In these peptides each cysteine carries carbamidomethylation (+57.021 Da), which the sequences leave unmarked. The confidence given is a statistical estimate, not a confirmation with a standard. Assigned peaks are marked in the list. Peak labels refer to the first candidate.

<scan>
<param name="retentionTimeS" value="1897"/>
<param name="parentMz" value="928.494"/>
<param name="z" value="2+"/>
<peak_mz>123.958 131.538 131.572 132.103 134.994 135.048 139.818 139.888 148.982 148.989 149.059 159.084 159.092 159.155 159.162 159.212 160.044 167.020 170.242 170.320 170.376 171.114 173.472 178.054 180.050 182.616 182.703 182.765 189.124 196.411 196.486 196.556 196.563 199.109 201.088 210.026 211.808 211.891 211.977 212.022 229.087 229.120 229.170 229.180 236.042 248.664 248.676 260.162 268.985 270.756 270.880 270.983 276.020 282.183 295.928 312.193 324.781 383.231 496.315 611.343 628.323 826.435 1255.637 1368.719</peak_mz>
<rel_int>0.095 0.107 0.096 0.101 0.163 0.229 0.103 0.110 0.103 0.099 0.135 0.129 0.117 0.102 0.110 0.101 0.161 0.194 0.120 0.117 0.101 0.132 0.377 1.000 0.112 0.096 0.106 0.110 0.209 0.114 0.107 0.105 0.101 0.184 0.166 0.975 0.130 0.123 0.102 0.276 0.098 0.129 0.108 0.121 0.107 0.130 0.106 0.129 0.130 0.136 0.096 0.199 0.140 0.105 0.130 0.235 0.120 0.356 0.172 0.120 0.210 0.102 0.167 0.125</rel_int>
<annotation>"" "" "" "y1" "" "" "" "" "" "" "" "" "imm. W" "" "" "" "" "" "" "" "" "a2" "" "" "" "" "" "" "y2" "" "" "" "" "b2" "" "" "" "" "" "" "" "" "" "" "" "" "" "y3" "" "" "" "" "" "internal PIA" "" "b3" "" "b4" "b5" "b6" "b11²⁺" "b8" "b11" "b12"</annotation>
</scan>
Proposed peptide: TPIAIDSQKWDIVEAGL
Match confidence: confident
PTMs: none
Bond coverage: 11 of 16
Protein match: 5-methyltetrahydrofolate:corrinoid/iron-sulfur protein co-methyltransferase (acsE, Q1PYX7)
Residues: 70-86
Organism: Kuenenia stuttgartiensis
Cleavage: one end was not made by the enzyme

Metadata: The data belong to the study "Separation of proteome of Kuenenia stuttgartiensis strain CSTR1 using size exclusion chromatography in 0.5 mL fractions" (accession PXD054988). The biological material was derived from Candidatus Kuenenia stuttgartensis. Sample details: run type: fraction series; strain: CSTR1; material: cell extract; extract: size exclusion fraction F17 (0.5 mL); fraction: F17. Digestion: trypsin. Spectra from Orbitrap Fusion, fragmentation method HCD.